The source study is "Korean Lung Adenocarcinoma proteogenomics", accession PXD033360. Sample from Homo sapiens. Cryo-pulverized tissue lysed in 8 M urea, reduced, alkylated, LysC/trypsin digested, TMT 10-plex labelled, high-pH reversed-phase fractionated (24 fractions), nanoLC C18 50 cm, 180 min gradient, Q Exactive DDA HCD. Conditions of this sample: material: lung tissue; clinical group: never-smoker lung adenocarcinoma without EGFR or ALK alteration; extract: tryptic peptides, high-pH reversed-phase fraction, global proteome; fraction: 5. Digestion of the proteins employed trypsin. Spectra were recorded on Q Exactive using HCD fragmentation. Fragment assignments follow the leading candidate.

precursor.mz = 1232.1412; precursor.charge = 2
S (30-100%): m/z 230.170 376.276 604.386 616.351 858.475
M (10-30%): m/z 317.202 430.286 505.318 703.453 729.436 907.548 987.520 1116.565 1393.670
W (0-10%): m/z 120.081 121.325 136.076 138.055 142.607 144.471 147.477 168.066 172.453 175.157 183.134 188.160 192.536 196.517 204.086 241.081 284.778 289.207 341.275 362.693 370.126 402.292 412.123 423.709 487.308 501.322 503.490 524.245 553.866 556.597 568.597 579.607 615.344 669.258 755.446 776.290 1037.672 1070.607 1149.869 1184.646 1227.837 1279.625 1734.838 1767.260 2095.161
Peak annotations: 376.28 is y1; 505.32 is y2; 604.39 is y3; 703.45 is y4; 907.55 is y6; 1070.61 is y7; 1184.65 is y8; 1734.84 is y12; 317.20 is b1; 430.29 is b2; 501.32 is b3; 616.35 is b4; 729.44 is b5; 858.48 is b6; 987.52 is b7; 1116.57 is b8; 1279.63 is b9; 1393.67 is b10; 487.31 is y2-H2O; 289.21 is a1; 402.29 is a2; 120.08 is immonium F; 136.08 is immonium Y; 230.17 is cleaved tag
Possible peptides:
1. (+229.16)-SLADIEEEYNYGFVVEK(+229.16): secure
Molecular formula: C107[13C]8H173N21[15N]2O36; Theoretical neutral mass: 2462.2623 Da; Matched intensity: 80%; Organism: Homo sapiens; Precursor neutral mass: 2462.268 Da; Stretches of unproven order: G12-F13